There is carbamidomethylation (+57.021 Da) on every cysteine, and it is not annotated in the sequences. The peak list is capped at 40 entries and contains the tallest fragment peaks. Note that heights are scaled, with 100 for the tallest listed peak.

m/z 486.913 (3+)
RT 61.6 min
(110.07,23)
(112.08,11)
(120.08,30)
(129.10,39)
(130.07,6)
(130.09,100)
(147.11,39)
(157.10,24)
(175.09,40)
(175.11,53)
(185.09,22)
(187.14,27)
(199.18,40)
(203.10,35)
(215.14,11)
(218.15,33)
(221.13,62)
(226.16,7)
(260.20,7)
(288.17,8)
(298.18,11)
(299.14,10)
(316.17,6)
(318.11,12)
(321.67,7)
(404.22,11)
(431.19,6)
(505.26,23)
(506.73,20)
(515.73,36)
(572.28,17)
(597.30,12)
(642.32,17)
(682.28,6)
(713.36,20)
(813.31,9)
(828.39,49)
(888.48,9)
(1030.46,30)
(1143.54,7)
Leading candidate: TTIIW(+15.99)DAHTGEAK
Confidence in the match: 90%
Chemical formula: C64H99N17O22 | Share of listed intensity explained: 71% | Backbone bonds with an ion: 10 of 12 | Order taken from the database: G10-E11
Annotation:
110.07: H immonium
129.10: y1-18
130.09: y1-17
147.11: y1
175.11: a2
185.09: b2-18
187.14: internal-TI-28
203.10: b2
215.14: internal-TI
218.15: y2
288.17: internal-IW(+15.99)-28
298.18: b3-18
316.17: internal-IW(+15.99)
318.11: internal-W(+15.99)D
321.67: y6^2+
404.22: y4
431.19: internal-IW(+15.99)D
505.26: y5
506.73: y9-18^2+
515.73: y9^2+
572.28: y10^2+
642.32: y6
713.36: y7
828.39: y8
1030.46: y9
1143.54: y10

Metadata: The sample material stems from Mus musculus. Sample conditions: strain: Flp-In T-REx 293; material: cells; genotype: TBLR1 knockout; treatment: bait: wild-type TBLR1-mCherry. Proteolysis: trypsin. Fragmentation by HCD.